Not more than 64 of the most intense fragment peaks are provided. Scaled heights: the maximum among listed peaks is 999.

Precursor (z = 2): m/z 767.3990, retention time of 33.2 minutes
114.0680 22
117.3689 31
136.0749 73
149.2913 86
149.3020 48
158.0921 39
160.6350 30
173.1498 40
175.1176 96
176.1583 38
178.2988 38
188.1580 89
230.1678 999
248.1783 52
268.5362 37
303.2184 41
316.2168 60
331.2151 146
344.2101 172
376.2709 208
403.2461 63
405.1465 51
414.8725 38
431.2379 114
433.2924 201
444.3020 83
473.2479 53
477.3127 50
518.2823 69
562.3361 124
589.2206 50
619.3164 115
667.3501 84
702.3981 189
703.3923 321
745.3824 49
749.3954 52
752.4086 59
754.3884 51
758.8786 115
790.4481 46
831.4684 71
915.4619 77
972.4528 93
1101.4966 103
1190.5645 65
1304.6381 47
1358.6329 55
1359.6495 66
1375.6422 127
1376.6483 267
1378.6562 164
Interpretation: [TMT6plex]-NSSTYW[Trp->Kynurenin]EGK[TMT6plex] (strong)
Modifications: a TMT 6/10/11-plex tag on the N-terminus, oxidation to kynurenine on W6 and a TMT 6/10/11-plex tag on K9
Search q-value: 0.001
Measured neutral mass: 1532.783 Da
Order taken from the database: S3-T4
Interpreted peaks:
114.0680 22 unknown
117.3689 31 unknown
136.0749 73 imm Y
149.2913 86 unknown
149.3020 48 unknown
158.0921 39 unknown
160.6350 30 unknown
173.1498 40 unknown
175.1176 96 unknown
176.1583 38 unknown
178.2988 38 unknown
188.1580 89 unknown
230.1678 999 cleaved tag
248.1783 52 unknown
268.5362 37 unknown
303.2184 41 unknown
316.2168 60 a1+
331.2151 146 unknown
344.2101 172 b1+
376.2709 208 y1+
403.2461 63 a2+
405.1465 51 unknown
414.8725 38 unknown
431.2379 114 b2+
433.2924 201 y2+
444.3020 83 unknown
473.2479 53 unknown
477.3127 50 unknown
518.2823 69 unknown
562.3361 124 y3+
589.2206 50 unknown
619.3164 115 b4+
667.3501 84 unknown
702.3981 189 unknown
703.3923 321 unknown
745.3824 49 unknown
749.3954 52 unknown
752.4086 59 y4+
754.3884 51 unknown
758.8786 115 precursor-NH3++
790.4481 46 unknown
831.4684 71 unknown
915.4619 77 y5+
972.4528 93 b6+
1101.4966 103 b7+
1190.5645 65 y8+
1304.6381 47 unknown
1358.6329 55 unknown
1359.6495 66 unknown
1375.6422 127 unknown
1376.6483 267 unknown
1378.6562 164 unknown

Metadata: The study's record names Homo sapiens and Mus musculus. Sample details: method: TMT isobaric labelling, high pH reversed-phase fractionation, nanoLC-MS/MS DDA; fraction: fraction 11. Digest: trypsin. Precursor fragmentation: HCD.